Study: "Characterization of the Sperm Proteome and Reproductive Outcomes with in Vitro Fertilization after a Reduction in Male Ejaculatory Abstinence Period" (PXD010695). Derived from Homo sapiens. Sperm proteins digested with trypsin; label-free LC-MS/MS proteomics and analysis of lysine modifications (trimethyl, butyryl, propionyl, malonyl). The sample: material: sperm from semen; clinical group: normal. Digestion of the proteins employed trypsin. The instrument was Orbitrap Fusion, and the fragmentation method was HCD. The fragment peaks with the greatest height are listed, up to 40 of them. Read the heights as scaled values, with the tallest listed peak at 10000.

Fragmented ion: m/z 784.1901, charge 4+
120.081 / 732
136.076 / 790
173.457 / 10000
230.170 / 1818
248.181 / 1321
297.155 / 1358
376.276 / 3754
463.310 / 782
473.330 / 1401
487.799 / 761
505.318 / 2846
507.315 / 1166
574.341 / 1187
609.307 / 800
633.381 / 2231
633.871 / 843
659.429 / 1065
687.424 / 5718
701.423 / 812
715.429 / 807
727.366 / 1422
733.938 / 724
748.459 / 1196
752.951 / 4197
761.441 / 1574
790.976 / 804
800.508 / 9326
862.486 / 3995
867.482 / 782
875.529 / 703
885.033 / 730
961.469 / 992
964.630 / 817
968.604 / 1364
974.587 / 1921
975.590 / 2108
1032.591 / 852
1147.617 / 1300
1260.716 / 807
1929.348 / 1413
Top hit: (tmt)-SLSGLLPAQTSLEYALLDAVTQQEK(tmt)
How sure: firm, 99%
Could also be: -
Modifications: a TMT 6/10/11-plex tag on the N-terminus and a TMT 6/10/11-plex tag on K25
Formula: C134[13C]8H235N31[15N]2O45
Calculated mass: 3132.7324 Da
Matched intensity: 52%
Cleavages seen: 12 of 24
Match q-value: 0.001
Protein match: NHL repeat-containing protein 2 (NHLRC2, Q8NBF2)
Residues: 10-34
Organism: Homo sapiens
Observed mass: 3132.731 Da
Peak assignments:
120.081 / 732 = n/a
136.076 / 790 = imm(Y)
173.457 / 10000 = n/a
230.170 / 1818 = intact tag
248.181 / 1321 = n/a
297.155 / 1358 = internal PAQ
376.276 / 3754 = y1
463.310 / 782 = n/a
473.330 / 1401 = n/a
487.799 / 761 = n/a
505.318 / 2846 = y2
507.315 / 1166 = n/a
574.341 / 1187 = b4
609.307 / 800 = n/a
633.381 / 2231 = y3
633.871 / 843 = n/a
659.429 / 1065 = a5
687.424 / 5718 = b5
701.423 / 812 = n/a
715.429 / 807 = n/a
727.366 / 1422 = n/a
733.938 / 724 = n/a
748.459 / 1196 = n/a
752.951 / 4197 = n/a
761.441 / 1574 = y4
790.976 / 804 = n/a
800.508 / 9326 = b6
862.486 / 3995 = y5
867.482 / 782 = n/a
875.529 / 703 = n/a
885.033 / 730 = n/a
961.469 / 992 = n/a
964.630 / 817 = n/a
968.604 / 1364 = b8
974.587 / 1921 = n/a
975.590 / 2108 = n/a
1032.591 / 852 = y7
1147.617 / 1300 = y8
1260.716 / 807 = y9
1929.348 / 1413 = n/a